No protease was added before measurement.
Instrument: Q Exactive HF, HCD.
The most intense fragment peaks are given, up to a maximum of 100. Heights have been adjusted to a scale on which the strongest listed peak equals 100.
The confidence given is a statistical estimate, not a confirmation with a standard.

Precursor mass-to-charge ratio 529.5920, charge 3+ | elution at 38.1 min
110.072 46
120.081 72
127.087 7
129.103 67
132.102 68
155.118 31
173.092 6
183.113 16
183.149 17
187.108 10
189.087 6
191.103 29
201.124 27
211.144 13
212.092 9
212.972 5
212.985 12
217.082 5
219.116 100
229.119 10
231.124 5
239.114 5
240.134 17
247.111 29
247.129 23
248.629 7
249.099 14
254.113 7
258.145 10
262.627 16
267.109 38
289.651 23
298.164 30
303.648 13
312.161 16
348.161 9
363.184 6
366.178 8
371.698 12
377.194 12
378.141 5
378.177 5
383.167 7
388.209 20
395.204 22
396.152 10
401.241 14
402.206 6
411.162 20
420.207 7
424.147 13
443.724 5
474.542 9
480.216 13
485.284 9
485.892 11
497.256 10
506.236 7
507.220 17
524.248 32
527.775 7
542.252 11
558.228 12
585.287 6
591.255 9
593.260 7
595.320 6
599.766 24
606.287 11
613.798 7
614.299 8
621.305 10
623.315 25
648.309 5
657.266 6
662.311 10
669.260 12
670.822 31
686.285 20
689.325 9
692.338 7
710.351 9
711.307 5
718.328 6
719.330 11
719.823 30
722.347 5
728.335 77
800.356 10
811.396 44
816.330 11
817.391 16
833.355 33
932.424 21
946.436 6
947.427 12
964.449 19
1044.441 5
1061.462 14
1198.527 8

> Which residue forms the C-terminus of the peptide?
L/I = leucine or isoleucine.

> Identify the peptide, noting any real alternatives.
KEHEVFQRDGNDL 0.99

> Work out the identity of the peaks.
mz,ion
132.10,y1
247.13,y2
689.33,y6
964.45,y8
258.15,b2
395.20,b3
524.25,b4
262.63,b4(2+)
623.32,b5
312.16,b5(2+)
527.78,b8(2+)
585.29,b9(2+)
613.80,b10(2+)
670.82,b11(2+)
728.34,b12(2+)
229.12,y2-H2O
800.36,y7-NH3
946.44,y8-H2O
947.43,y8-NH3
240.13,b2-H2O
377.19,b3-H2O
378.18,b3-NH3
506.24,b4-H2O
507.22,b4-NH3
254.11,b4-NH3(2+)
606.29,b5-NH3
303.65,b5-NH3(2+)
662.31,b11-NH3(2+)
719.33,b12-H2O(2+)
719.82,b12-NH3(2+)
595.32,a5
239.11,internal-EH-CO
249.10,internal-EH-H2O
267.11,internal-EH
366.18,internal-HEV
378.14,internal-EHE-H2O
396.15,internal-EHE
110.07,imm H
120.08,imm F
614.30,b10(2+) 13C

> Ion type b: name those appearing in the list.
b2, b3, b4, b5, b8, b9, b10, b11 and b12.

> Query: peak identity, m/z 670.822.
The m/z 670.822 peak is b11(2+), meaning the first 11 residues (KEHEVFQRDGN), charge 2+.